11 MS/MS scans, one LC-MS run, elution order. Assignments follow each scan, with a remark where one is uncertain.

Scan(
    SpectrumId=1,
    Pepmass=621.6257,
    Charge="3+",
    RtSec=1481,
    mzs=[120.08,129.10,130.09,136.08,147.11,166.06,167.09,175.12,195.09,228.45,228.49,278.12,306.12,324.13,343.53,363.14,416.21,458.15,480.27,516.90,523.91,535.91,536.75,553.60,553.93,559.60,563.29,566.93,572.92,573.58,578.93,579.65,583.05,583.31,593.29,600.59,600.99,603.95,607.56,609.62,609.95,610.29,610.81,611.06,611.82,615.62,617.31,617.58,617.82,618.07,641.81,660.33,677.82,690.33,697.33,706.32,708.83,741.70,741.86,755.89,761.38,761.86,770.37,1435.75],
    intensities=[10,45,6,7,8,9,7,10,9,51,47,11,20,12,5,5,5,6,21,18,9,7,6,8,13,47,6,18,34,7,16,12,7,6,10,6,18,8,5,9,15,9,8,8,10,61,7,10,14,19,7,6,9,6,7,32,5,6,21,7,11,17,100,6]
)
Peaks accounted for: y1 (147.11); y7(2+) (480.27); y12(2+) (741.86); y13(2+) (770.37); y14(3+) (559.60); b3 (324.13); y1-H2O (129.10); y1-NH3 (130.09); y13-NH3(2+) (761.86); b3-H2O (306.12); b4-H2O (363.14); p-H2O(3+) (615.62); immonium F (120.08)
Hits:
#1 EGHGSSSFDRELEREK: very likely, 90%

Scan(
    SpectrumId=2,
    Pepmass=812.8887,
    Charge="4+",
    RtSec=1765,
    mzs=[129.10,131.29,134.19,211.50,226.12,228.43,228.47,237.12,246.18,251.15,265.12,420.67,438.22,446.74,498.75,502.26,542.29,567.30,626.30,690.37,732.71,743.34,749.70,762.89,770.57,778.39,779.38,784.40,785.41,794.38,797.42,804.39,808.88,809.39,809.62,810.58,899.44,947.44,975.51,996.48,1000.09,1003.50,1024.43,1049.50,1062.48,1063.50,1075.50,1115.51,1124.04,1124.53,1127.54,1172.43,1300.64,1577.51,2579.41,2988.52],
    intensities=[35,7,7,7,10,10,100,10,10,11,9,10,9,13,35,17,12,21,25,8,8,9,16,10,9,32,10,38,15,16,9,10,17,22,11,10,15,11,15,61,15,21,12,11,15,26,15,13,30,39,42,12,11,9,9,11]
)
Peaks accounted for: no ion series assigned
Hits: unidentified

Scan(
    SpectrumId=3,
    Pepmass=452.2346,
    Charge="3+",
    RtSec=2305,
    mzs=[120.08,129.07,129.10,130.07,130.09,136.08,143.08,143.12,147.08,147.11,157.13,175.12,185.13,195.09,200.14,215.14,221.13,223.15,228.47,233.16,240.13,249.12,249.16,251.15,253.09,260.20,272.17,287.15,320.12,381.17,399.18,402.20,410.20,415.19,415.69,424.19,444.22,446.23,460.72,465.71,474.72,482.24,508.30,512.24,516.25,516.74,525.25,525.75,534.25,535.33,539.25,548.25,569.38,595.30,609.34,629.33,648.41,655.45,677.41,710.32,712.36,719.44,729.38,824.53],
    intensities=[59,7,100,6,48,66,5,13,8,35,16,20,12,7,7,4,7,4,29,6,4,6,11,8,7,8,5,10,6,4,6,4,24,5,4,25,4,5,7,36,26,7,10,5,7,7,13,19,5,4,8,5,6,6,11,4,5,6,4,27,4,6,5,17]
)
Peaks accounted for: y1 (147.11); y2 (260.20); b4 (595.30); b5 (710.32); b6(2+) (424.19); b7(2+) (474.72); b8(2+) (548.25); y1-H2O (129.10); y1-NH3 (130.09); b2-NH3 (287.15); b6-H2O(2+) (415.19); b6-NH3(2+) (415.69); b7-H2O(2+) (465.71); b8-H2O(2+) (539.25); p-H2O(3+) (446.23); int(TF-CO) (221.13); int(TF) (249.12); int(DH) (253.09); immonium F (120.08); immonium Y (136.08)
Hits:
#1 FRYQDHTFLK: very likely, 95%

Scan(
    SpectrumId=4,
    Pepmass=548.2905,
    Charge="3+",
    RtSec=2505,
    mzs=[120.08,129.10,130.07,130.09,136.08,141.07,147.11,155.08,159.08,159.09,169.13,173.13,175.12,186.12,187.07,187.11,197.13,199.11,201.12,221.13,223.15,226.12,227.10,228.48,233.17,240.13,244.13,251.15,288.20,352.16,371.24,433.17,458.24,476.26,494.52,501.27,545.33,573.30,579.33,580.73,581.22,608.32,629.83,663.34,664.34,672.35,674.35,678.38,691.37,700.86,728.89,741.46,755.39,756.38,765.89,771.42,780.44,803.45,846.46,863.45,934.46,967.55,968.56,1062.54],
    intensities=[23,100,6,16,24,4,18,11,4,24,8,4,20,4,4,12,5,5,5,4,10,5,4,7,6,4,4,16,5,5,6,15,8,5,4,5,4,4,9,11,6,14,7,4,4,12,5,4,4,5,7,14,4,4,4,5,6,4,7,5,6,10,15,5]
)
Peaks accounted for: y1 (175.12); y2 (288.20); y5 (674.35); y10(2+) (608.32); y11(2+) (672.35); y12(2+) (728.89); b2 (187.07); y6-NH3 (756.38); a2 (159.08)
Hits:
#1 ADLQASRQVEQELR: very likely, 85%
#2 anything else: long shot, 15%

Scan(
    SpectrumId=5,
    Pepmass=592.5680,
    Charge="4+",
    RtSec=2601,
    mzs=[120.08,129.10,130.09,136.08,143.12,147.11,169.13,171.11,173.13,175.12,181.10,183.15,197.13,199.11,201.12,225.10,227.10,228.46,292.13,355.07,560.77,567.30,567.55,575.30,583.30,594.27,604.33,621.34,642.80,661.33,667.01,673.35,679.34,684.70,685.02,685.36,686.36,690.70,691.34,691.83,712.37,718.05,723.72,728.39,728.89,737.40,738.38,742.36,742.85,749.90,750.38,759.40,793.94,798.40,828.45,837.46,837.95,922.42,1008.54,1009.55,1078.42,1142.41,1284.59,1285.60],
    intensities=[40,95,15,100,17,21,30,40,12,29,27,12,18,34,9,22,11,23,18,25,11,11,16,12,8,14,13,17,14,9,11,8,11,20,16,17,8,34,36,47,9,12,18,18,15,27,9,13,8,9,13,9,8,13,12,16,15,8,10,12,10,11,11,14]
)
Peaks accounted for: y1 (175.12); y13(2+) (737.40); y14(2+) (793.94); y15(2+) (837.46); y16(3+) (604.33); y18(3+) (667.01); y19(3+) (690.70); y20(3+) (723.72); b2 (199.11); y12-NH3(2+) (685.36); y13-H2O(2+) (728.39); y13-NH3(2+) (728.89); y15-H2O(2+) (828.45); b2-H2O (181.10); a2 (171.11); immonium F (120.08)
Hits:
#1 TPVASTHSISSAATPDRIRFPR: very likely, 85%
#2 anything else: long shot, 15%

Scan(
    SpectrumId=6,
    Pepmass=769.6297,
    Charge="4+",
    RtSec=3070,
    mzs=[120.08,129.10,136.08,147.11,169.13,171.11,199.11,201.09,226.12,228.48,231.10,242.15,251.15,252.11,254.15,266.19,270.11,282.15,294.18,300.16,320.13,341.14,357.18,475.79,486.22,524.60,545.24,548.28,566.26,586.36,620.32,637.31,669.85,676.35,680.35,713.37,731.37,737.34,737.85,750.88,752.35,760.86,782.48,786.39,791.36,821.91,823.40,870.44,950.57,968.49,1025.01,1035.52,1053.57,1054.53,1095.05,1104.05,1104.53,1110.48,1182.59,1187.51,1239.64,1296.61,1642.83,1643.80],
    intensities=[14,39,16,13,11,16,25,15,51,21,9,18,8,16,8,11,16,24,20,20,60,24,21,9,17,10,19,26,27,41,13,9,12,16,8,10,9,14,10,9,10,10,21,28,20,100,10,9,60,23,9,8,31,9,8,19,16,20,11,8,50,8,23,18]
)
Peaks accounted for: no ion series assigned
Hits: unassigned

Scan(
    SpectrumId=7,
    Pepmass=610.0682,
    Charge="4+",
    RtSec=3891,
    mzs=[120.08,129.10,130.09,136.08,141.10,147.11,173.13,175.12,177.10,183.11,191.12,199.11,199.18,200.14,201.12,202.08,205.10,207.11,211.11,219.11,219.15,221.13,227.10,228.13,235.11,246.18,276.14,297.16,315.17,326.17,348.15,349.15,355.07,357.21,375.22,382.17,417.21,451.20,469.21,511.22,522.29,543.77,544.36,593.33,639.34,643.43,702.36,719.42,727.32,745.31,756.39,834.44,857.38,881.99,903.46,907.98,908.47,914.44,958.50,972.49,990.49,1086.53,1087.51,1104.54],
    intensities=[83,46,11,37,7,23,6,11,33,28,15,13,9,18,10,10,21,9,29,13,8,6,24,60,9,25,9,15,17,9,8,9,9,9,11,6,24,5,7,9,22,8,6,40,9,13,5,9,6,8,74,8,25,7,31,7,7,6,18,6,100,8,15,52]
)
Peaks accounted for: no ion series assigned
Hits: unassigned
Seems to contain ions of: INSFYAFEVK (2+, m/z 609.31): y1 (147.11); b2 (228.13); y2 (246.18); b3 (315.17); y3 (375.22); y4 (522.29); y5 (593.33); y6 (756.39); y7 (903.46); y8 (990.49); y9 (1104.54)

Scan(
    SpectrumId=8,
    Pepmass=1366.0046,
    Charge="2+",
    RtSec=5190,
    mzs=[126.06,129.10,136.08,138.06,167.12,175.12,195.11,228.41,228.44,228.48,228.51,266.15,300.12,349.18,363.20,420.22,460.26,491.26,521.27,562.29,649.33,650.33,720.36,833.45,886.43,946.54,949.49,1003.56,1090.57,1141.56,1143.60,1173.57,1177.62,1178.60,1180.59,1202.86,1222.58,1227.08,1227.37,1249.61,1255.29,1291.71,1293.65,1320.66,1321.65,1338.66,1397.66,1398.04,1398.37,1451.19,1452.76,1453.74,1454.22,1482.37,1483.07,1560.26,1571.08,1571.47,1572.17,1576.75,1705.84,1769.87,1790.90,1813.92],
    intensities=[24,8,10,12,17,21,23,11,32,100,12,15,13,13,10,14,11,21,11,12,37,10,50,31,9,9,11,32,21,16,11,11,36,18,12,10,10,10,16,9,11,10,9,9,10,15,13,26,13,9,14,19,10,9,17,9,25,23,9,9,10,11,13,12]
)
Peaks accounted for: no ion series assigned
Hits: not identified

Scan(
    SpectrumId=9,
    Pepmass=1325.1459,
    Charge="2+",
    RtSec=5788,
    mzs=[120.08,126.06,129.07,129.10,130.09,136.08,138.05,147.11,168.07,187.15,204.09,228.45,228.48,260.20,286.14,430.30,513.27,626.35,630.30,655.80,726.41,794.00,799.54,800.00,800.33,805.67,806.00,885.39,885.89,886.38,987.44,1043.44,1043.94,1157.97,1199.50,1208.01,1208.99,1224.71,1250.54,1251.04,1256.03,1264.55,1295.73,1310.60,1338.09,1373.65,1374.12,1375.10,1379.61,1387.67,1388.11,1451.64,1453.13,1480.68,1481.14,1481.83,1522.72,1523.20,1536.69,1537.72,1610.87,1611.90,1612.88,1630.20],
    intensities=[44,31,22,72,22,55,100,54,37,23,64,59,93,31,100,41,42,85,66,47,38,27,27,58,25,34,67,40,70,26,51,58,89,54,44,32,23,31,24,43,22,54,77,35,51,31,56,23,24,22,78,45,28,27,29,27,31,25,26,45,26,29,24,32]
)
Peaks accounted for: no ion series assigned
Hits: not identified

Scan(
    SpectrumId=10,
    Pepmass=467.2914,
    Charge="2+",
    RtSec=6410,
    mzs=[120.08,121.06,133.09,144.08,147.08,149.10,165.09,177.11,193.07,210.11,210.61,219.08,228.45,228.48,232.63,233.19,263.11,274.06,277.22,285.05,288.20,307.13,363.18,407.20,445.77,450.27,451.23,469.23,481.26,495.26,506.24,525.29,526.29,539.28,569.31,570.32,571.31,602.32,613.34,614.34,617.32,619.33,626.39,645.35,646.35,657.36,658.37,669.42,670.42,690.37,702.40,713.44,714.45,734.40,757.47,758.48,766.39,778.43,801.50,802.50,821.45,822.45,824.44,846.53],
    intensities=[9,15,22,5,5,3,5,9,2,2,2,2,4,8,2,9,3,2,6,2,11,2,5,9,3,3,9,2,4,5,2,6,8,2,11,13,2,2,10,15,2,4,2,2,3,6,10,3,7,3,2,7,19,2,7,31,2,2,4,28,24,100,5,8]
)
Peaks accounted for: no ion series assigned
Hits: no reliable match

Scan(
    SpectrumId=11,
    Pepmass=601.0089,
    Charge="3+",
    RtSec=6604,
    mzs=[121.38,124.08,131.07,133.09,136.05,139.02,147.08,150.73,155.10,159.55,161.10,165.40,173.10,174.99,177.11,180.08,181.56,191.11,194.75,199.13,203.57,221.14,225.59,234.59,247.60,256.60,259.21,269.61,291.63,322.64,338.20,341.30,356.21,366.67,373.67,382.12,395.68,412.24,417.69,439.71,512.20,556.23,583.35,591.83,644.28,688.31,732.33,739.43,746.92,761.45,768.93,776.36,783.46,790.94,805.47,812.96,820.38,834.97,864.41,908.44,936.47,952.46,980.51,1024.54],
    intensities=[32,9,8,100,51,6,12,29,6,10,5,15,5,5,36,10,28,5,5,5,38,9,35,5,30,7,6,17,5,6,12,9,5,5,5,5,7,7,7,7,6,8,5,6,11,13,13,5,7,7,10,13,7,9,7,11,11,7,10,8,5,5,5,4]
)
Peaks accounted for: no ion series assigned
Hits: none found

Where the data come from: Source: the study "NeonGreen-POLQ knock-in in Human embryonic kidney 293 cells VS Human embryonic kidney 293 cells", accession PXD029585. The biological material was derived from Homo sapiens. Conditions of this sample: strain: HEK-293T; material: nuclear extract; extract: mNeonGreen-Trap immunoprecipitation. The proteins were cleaved with trypsin. The spectra come from Orbitrap Exploris 480, and fragmentation was by HCD.